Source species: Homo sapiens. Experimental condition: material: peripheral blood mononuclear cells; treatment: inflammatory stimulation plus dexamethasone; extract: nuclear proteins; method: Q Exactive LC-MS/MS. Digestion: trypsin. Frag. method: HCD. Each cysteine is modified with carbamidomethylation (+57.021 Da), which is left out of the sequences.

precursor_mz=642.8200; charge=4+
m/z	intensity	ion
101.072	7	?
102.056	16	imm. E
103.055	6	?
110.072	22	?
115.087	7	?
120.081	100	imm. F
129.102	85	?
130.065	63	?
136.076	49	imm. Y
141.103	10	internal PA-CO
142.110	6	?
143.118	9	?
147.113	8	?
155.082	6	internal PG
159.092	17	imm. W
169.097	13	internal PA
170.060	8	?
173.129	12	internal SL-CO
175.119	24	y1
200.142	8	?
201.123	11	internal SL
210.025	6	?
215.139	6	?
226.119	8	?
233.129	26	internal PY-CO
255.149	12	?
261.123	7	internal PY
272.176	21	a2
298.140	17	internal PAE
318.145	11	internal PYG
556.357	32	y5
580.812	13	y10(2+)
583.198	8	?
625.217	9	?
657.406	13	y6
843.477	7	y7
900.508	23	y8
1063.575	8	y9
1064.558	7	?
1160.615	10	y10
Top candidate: WLPAEYEDGFSLPYGWTPGVKR
Conf.: highly likely
Elemental formula: C123H170N28O33
Monoisotopic mass: 2567.2485 Da
Mass error: +0.9 ppm
Explained intensity: 61%
Bond coverage: 7 of 21
From protein: Myeloperoxidase (MPO, P05164)
Position in protein: 198-219